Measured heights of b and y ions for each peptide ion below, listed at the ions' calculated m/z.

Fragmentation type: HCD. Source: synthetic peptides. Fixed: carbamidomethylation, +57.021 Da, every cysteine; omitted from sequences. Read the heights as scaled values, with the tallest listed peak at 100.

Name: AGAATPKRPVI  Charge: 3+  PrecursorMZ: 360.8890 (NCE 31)
881.557 ... 9.0 y8
810.520 ... 15.0 y7
709.472 ... 100.0 y6
612.419 ... 10.0 y5
505.311 ... 64.0 y10 2+
484.324 ... 7.0 y4
476.801 ... 14.0 y9 2+
441.282 ... 5.0 y8 2+
405.763 ... 23.0 y7 2+
355.240 ... 53.0 y6 2+
328.223 ... 3.0 y3
200.103 ... 24.0 b3
132.102 ... 4.0 y1
129.066 ... 24.0 b2

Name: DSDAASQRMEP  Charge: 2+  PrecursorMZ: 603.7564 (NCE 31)
1004.447 ... 14.0 y9
889.420 ... 31.0 y8
818.383 ... 71.0 y7
747.345 ... 100.0 y6
660.313 ... 23.0 y5
532.255 ... 20.0 y4
460.167 ... 13.0 b5
389.130 ... 24.0 b4
318.093 ... 49.0 b3
203.066 ... 19.0 b2

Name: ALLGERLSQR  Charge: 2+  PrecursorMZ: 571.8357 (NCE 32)
968.552 ... 66.7 b9
330.201 ... 66.7 y5 2+
185.128 ... 100.0 b2
175.119 ... 100.0 y1

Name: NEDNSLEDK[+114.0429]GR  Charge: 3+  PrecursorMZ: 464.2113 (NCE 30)
918.464 ... 14.0 y7
831.432 ... 19.0 y6
718.348 ... 100.0 y5
638.792 ... 2.0 y10 2+
589.305 ... 62.0 y4
574.271 ... 6.0 y9 2+
560.195 ... 22.0 b5
516.757 ... 7.0 y8 2+
474.278 ... 31.0 y3
473.163 ... 4.0 b4
459.736 ... 9.0 y7 2+
416.220 ... 8.0 y6 2+
359.678 ... 7.0 y5 2+
359.120 ... 5.0 b3
295.156 ... 9.0 y4 2+
244.093 ... 14.0 b2
237.643 ... 3.0 y3 2+
232.140 ... 36.0 y2
175.119 ... 6.0 y1

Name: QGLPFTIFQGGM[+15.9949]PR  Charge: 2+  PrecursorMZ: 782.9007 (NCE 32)
1436.735 ... 2.1 y13
1379.714 ... 1.1 y12
1266.630 ... 90.3 y11
1169.577 ... 14.0 y10
1022.509 ... 39.8 y9
921.461 ... 29.0 y8
808.377 ... 67.7 y7
690.361 ... 4.3 y12 2+
661.309 ... 28.0 y6
633.819 ... 24.7 y11 2+
543.293 ... 2.1 b5
533.250 ... 28.0 y5
476.229 ... 5.4 y4
419.207 ... 2.1 y3
404.692 ... 1.1 y7 2+
396.224 ... 2.1 b4
299.171 ... 100.0 b3
272.172 ... 14.0 y2
186.087 ... 61.3 b2
175.119 ... 2.1 y1

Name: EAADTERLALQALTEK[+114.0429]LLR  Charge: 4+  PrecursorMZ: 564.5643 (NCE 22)
1057.636 ... 4.0 y8
986.599 ... 3.0 y7
873.515 ... 14.0 y6
772.468 ... 7.0 y5
741.954 ... 8.0 y12 2+
709.402 ... 7.0 y18 3+
691.867 ... 1.0 b13 2+
685.723 ... 64.0 y17 3+
685.412 ... 29.0 y11 2+
662.044 ... 84.0 y16 3+
649.893 ... 87.0 y10 2+
643.425 ... 5.0 y4
635.325 ... 5.0 b12 2+
623.702 ... 100.0 y15 3+
599.807 ... 4.0 b11 2+
593.351 ... 37.0 y9 2+
590.019 ... 42.0 y14 3+
547.005 ... 12.0 y13 3+
535.777 ... 2.0 b10 2+
529.322 ... 20.0 y8 2+
494.972 ... 4.0 y12 3+
493.803 ... 11.0 y7 2+
457.277 ... 6.0 y11 3+
437.261 ... 17.0 y6 2+
433.598 ... 12.0 y10 3+
401.287 ... 6.0 y3
395.903 ... 3.0 y9 3+
386.737 ... 3.0 y5 2+
322.216 ... 2.0 y4 2+
288.203 ... 8.0 y2
201.087 ... 6.0 b2
175.119 ... 9.0 y1